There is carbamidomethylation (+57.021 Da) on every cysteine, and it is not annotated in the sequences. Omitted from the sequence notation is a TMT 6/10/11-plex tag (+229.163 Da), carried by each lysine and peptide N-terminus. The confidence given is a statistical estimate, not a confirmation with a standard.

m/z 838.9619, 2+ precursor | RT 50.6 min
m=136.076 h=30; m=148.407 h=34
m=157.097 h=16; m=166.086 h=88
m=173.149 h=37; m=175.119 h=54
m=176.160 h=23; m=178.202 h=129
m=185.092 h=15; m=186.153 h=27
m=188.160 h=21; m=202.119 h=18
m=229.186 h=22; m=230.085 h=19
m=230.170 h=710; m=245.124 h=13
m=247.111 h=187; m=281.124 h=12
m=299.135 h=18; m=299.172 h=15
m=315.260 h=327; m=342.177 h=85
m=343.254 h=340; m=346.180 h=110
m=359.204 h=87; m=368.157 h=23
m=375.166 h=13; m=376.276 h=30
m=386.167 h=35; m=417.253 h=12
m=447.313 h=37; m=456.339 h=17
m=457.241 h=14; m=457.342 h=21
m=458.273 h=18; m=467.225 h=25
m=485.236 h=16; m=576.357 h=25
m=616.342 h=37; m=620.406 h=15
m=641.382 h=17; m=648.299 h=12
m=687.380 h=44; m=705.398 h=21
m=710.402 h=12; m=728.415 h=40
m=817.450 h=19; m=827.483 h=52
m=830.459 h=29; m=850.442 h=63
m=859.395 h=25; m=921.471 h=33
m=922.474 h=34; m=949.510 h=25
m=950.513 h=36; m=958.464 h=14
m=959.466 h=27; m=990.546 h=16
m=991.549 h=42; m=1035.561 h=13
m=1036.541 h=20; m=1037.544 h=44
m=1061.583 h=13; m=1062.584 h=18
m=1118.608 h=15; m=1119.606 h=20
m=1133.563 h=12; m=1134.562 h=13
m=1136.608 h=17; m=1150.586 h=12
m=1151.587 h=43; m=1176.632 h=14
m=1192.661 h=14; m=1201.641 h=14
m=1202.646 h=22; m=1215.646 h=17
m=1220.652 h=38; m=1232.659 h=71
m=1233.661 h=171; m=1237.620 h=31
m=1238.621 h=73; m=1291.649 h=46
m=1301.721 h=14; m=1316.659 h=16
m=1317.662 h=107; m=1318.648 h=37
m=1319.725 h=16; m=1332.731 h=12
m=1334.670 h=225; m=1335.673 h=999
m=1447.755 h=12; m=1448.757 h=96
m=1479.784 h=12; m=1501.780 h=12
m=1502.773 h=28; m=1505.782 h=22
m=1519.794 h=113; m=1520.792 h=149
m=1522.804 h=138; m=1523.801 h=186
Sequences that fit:
1. LPSNSVYAGTVPSR (0.99)
Mods: only the fixed ones
Molecular formula: C71[13C]4H122N19[15N]O23
Mass error: -0.2 ppm
Share of listed intensity explained: 39%
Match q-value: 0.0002
Peak assignments: 230.170 = intact tag; 343.254 = b1; 315.260 = a1; 1334.670 = y13; 359.204 = y3; 342.177 = y3-NH3; 850.442 = y8; 175.119 = y1; 827.483 = b6; 687.380 = y7; 728.415 = b5; 616.342 = y6; 386.167 = PSNS internal; 1237.620 = y12; 136.076 = Imm-Y; 949.510 = y9; 1036.541 = y10; 1119.606 = b9 M+1; 299.135 = PSN internal; 458.273 = y4; 641.382 = b4; 1316.659 = y13-H2O; 990.546 = b7; 485.236 = PSNSV internal; 1118.608 = b9; 1201.641 = b10-H2O; 245.124 = y2-NH3; 1134.562 = y11-NH3 M+1; 1061.583 = b8; 281.124 = PSN-H2O internal; 1133.563 = y11-NH3; 710.402 = b5-H2O; 1150.586 = y11; 648.299 = PSNSVY internal

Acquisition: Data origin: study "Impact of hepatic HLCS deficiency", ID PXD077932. The sample derives from Mus musculus. Experimental condition: run type: fraction series; material: liver; genotype: Hlcs floxed; time: 24 h fasted; tmt mix: eGFP-injected control and iCre-injected Hlcs liver knockout; fraction: 4. enzyme=trypsin. Mass spectrometer: Orbitrap Fusion Lumos. Fragmentation method: HCD.